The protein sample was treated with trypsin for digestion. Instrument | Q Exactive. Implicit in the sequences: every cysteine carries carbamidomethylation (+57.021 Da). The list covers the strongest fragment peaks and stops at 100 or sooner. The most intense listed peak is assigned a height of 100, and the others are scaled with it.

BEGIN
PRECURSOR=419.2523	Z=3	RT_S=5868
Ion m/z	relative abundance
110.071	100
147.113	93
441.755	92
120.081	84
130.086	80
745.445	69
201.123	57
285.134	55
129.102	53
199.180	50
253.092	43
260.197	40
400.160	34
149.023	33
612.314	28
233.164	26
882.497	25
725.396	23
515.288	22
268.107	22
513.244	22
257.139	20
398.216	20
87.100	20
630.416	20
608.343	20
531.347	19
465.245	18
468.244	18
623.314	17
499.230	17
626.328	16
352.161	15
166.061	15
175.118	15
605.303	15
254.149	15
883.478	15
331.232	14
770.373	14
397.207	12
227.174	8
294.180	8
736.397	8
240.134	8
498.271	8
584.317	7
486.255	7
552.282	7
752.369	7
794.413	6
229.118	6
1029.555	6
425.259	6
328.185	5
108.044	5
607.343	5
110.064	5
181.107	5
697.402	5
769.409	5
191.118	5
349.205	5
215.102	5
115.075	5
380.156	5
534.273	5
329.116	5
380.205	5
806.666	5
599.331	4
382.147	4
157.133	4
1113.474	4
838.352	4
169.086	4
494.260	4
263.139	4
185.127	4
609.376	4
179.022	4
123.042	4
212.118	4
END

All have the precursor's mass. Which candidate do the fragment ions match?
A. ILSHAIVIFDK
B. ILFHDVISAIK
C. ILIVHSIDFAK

The answer is ILFHDVISAIK, option B. Per candidate, the matched b and y ions number 4 for A, 12 for B and 4 for C.

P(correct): 0.99
Peaks accounted for:
y1 +K 147.113
y2 +I 260.197
y3 +A 331.232
y5 +IS 531.347
y6 +V 630.416
y7 +D 745.445
y8 +H 882.497
y8++ 441.755
y9++ +F 515.288
b2 +IL 227.174
b5 +FHD 626.328
b6 +V 725.396
y1-H2O 129.102
y1-NH3 130.086
y4-NH3++ 201.123
a2 199.180
a6 697.402
AI-CO internal 157.133
AI internal 185.127
DV internal 215.102
HD internal 253.092
FH-CO internal 257.139
FH internal 285.134
DVI internal 328.185
HDV internal 352.161
LFH internal 398.216
FHD internal 400.160
HDVI internal 465.245
FHDV internal 499.230
LFHD internal 513.244
Imm-H 110.071
Imm-F 120.081